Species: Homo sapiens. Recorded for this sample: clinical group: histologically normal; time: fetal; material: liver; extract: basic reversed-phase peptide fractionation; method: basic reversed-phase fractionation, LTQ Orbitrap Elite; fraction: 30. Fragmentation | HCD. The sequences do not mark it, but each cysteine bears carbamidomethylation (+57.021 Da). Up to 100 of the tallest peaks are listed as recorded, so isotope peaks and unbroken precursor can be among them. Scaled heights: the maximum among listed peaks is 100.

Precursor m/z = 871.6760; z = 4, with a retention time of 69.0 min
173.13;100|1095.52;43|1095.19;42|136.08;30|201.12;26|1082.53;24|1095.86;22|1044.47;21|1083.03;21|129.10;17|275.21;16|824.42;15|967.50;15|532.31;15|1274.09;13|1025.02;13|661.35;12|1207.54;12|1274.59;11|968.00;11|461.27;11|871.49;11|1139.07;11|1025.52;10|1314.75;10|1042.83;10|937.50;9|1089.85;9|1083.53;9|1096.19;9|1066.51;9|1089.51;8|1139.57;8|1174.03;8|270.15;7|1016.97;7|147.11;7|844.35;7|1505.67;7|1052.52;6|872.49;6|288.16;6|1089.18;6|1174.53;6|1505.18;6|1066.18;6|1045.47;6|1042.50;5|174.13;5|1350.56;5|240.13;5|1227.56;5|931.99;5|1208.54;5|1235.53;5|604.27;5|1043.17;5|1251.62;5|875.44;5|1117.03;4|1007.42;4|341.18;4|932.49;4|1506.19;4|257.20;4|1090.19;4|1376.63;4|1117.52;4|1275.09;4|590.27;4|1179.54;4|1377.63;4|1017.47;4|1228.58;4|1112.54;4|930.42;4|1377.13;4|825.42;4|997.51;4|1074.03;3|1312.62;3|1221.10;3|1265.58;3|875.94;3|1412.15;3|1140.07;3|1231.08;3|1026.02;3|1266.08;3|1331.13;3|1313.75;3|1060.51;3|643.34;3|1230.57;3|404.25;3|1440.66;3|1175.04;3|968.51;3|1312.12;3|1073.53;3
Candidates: {"SLSAGGRDEGNYLDDALVRQDAQDLYEAGEKK": 0.99}
Mods: none | Monoisotopic mass: 3482.6550 Da | Precursor mass error: +5.7 ppm | Explained intensity: 79% | Bonds covered: 21 of 31 | From protein: Annexin A4 (ANXA4, P09525) | Protein positions: 154-185 | Neutral mass: 3482.675 Da | Order taken from the database: S1-L2, G5-G10, V18-D21, A22-Q23
Peaks accounted for: 147.11 y1; 275.21 y2; 404.25 y3; 461.27 y4; 532.31 y5; 661.35 y6; 824.42 y7; 937.50 y8; 1052.52 y9; 1251.62 y11; 875.44 y15^2; 931.99 y16^2; 967.50 y17^2; 1025.02 y18^2; 1082.53 y19^2; 1139.07 y20^2; 1042.50 y28^3; 1066.18 y29^3; 1095.19 y30^3; 201.12 b2; 288.16 b3; 930.42 b10; 1044.47 b11; 1207.54 b12; 604.27 b12^2; 1117.03 b21^2; 1274.09 b24^2; 129.10 y1-H2O; 257.20 y2-H2O; 643.34 y6-H2O; 1073.53 y19-H2O^2; 270.15 b3-H2O; 341.18 b4-H2O; 1265.58 b24-NH3^2; 173.13 a2; 1179.54 a12; 136.08 immonium Y; 174.13 a2 M+1; 825.42 y7 M+1; 875.94 y15^2 M+1; 932.49 y16^2 M+1; 968.00 y17^2 M+1; 968.51 y17^2 M+2; 1025.52 y18^2 M+1; 1026.02 y18^2 M+2; 1042.83 y28^3 M+1; 1043.17 y28^3 M+2; 1045.47 b11 M+1; 1066.51 y29^3 M+1; 1074.03 y19-H2O^2 M+1; 1083.03 y19^2 M+1; 1083.53 y19^2 M+2; 1095.52 y30^3 M+1; 1095.86 y30^3 M+2; 1096.19 y30^3 M+3; 1117.52 b21^2 M+1; 1139.57 y20^2 M+1; 1140.07 y20^2 M+2; 1208.54 b12 M+1; 1266.08 b24-NH3^2 M+1; 1274.59 b24^2 M+1; 1275.09 b24^2 M+2